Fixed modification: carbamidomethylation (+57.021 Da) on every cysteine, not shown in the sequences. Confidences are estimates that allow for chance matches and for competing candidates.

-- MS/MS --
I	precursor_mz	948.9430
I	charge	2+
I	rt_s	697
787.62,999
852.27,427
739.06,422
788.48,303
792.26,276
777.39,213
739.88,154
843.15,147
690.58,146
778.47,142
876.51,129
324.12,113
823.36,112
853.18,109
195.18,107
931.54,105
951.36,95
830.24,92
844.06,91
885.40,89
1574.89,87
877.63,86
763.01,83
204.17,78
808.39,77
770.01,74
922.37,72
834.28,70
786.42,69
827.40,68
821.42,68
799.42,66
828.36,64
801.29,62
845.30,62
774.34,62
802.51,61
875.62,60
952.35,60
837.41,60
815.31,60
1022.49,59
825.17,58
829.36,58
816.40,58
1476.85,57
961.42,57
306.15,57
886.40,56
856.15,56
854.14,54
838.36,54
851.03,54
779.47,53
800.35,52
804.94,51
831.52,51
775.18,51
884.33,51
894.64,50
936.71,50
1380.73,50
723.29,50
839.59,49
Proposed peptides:
  GHQ[Deamidated]PPPEMAGHSLASSHR [medium, 75%]
Measured neutral mass: 1895.871 Da
Assignments: [(787.62, "y15++"), (852.27, "y16++"), (739.06, "y14++"), (843.15, "y16-H2O++"), (690.58, "y13++"), (876.51, "y8-H2O"), (324.12, "b3"), (195.18, "b2"), (951.36, "y9"), (877.63, "y8-H2O isotope"), (952.35, "y9 isotope"), (1022.49, "y10"), (1476.85, "y14"), (306.15, "b3-H2O"), (894.64, "y8")]

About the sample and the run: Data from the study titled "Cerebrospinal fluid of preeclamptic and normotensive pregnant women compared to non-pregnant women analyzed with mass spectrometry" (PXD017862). The material is from Homo sapiens. Experimental condition: material: cerebrospinal fluid. Digestion enzyme: trypsin. Peptides were fragmented with HCD and the spectra were recorded on Orbitrap Fusion Lumos. Low-resolution MS/MS; allow 0.5 m/z on fragment masses.